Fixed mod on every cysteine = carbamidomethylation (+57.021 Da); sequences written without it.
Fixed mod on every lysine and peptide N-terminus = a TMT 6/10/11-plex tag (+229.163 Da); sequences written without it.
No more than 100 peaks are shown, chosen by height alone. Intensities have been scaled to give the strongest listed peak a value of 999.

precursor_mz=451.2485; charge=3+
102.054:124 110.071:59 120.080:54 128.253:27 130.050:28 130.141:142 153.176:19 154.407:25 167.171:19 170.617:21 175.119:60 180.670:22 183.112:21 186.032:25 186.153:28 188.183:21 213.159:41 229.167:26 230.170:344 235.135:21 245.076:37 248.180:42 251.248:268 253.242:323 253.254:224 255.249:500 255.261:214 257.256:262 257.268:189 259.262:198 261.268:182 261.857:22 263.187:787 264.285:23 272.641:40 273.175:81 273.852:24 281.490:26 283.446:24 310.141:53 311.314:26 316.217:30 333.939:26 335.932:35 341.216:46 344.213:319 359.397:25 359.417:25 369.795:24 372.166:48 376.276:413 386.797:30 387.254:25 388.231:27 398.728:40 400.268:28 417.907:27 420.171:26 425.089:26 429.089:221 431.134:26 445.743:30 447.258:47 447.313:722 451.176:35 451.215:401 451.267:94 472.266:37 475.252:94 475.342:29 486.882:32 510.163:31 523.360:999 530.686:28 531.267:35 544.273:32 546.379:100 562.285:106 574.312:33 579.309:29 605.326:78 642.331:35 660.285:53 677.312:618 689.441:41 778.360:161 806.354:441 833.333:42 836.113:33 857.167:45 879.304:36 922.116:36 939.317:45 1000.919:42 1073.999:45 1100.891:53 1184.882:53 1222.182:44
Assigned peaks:
m/z 102.054: E immonium
m/z 130.141: reporter
m/z 230.170: tag ion
m/z 316.217: a1
m/z 344.213: b1
m/z 376.276: y1
m/z 447.258: a2
m/z 447.313: y2
m/z 475.252: b2
m/z 544.273: b3-H2O
m/z 546.379: y3
m/z 562.285: b3
m/z 660.285: b4-NH3
m/z 677.312: b4
m/z 778.360: a5
m/z 806.354: b5
Rank 1: NMSDEVAK, 99%
Mods: only the fixed ones
Calculated monoisotopic mass: 1350.7219 Da
Precursor mass error: +1.3 ppm
Backbone bonds with an ion: 7 of 7
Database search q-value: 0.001
Taxon: Cyprinodon variegatus
Order not shown by the fragments: none

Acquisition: The material is from Cyprinodon variegatus. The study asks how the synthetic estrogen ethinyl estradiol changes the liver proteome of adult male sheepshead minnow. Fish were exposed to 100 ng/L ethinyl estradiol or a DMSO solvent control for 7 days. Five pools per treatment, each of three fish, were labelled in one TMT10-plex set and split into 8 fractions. Conditions of this sample: run type: fraction series; material: liver; sex: male; TMT mix: 5 ethinyl estradiol 100 ng/L pools and 5 solvent control (DMSO) pools; time: 7 days exposure. Protein digestion was performed with trypsin. Spectra from LTQ Orbitrap Elite.